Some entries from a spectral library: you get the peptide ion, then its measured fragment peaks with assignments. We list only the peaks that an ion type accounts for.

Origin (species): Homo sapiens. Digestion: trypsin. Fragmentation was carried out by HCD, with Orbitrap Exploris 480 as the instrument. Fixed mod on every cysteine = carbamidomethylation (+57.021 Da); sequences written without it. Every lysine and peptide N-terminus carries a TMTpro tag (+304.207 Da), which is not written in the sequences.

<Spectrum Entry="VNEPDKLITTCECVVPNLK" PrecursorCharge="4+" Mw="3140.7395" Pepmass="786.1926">
<x>184.108 212.103 213.087 232.111 260.106 262.086 290.080 305.214 325.187 376.288 379.740 388.253 391.128 404.283 450.111 451.320 518.326 564.404 619.374 645.389 646.378 647.369 661.420 678.447 702.921 758.473 759.463 775.499 800.981 809.986 851.505 859.448 860.510 874.568 940.526 1005.047 1085.062</x>
<I>6 29 3 6 3 8 10 12 5 4 10 24 3 15 5 48 9 28 5 4 45 28 7 23 69 7 65 100 8 21 8 11 8 6 4 15 12</I>
<ann>"internal PN-CO" "internal PN" "internal PD" "internal CV-CO" "internal CV" "internal TC" "internal CE" "whole tag" "internal PNL" "a_1" "y_4-NH3^2+" "y_4^2+" "internal TCE" "b_1" "internal CEC" "y_1" "b_2" "y_2" "a_3" "internal PDK" "b_6^2+" "b_3" "y_3-NH3" "y_3" "b_7^2+" "y_4-NH3" "b_8^2+" "y_4" "b_9-H2O^2+" "b_9^2+" "b_10-H2O^2+" "b_5" "b_10^2+" "y_5" "b_11^2+" "b_12^2+" "b_13^2+"</ann>
</Spectrum>
Match confidence: very strong

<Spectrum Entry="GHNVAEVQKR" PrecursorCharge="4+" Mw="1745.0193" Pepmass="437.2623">
<x>110.071 112.087 158.093 175.119 201.087 250.151 252.110 300.156 305.215 307.173 334.241 356.707 362.236 368.245 392.226 417.777 471.300 482.299 499.295 517.818 567.352 590.396 613.338 615.862 624.374</x>
<I>100 6 6 27 5 45 3 3 9 57 6 9 63 2 4 9 10 10 34 25 10 3 5 3 9</I>
<ann>"imm(H)" "imm(R-NH3)" "y_1-NH3" "y_1" "internal AE" "b_2^2+" "internal HN" "internal VAE" "whole tag" "b_3^2+" "a_1" "b_4^2+" "b_1" "y_3^2+" "b_5^2+" "y_4^2+" "a_2" "y_5^2+" "b_2" "y_6^2+" "y_7^2+" "y_2-NH3" "b_3" "y_8-NH3^2+" "y_8^2+"</ann>
</Spectrum>
Match confidence: very strong